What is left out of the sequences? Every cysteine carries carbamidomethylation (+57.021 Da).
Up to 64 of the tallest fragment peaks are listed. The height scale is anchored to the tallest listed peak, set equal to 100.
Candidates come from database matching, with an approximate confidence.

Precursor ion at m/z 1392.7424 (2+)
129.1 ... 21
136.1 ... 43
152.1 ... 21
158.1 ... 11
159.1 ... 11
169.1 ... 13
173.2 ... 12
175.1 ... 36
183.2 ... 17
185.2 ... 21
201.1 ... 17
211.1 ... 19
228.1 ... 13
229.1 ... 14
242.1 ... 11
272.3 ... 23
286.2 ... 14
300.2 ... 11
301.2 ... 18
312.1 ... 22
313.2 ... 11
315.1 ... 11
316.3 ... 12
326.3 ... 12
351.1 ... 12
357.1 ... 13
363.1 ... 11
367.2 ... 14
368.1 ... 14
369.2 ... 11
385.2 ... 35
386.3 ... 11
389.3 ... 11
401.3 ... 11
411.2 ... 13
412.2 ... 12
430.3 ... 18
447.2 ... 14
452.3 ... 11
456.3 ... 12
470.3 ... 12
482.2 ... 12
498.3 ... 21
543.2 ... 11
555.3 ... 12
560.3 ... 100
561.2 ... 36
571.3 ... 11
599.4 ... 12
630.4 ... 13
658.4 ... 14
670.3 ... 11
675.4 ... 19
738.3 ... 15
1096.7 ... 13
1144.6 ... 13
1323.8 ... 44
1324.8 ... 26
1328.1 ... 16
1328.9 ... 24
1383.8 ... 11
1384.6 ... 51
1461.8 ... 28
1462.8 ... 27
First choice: EVRLPSGGSIVIDSTEALTAIDINSAR (90%)
Mods: none; Molecular formula: C118H202N34O43; Theoretical neutral mass: 2783.4665 Da; Precursor mass error: +1.3 ppm; Bonds covered: 9 of 26; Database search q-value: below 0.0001; Species: Escherichia coli; Measured neutral mass: 2783.470 Da; Residues the ladder does not order: E1-V2, P5-D13, S14-E16, A17-I21, N24-A26
Annotated peaks:
158.1 → y1-NH3
175.1 → y1
201.1 → a2
211.1 → b2-H2O
228.1 → y2-H2O
229.1 → b2
357.1 → a3
367.2 → b3-H2O
368.1 → b3-NH3
385.2 → b3
386.3 → b3 M+1
447.2 → y4
470.3 → a4
498.3 → b4
560.3 → y5
561.2 → y5 M+1
658.4 → y6-NH3
675.4 → y6
1144.6 → y11
1323.8 → b13
1324.8 → b13 M+1
1383.8 → p-H2O 2+
1384.6 → p-NH3 2+
1461.8 → y14
1462.8 → y14 M+1

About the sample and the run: Source organism: Escherichia coli. Experimental condition: material: cell pellet; medium: Mueller-Hinton II broth; time: overnight culture. The protein sample was treated with trypsin for digestion. The instrument was Orbitrap Fusion Lumos, and the fragmentation method was HCD. MS2 resolution: low (0.5 m/z tolerance).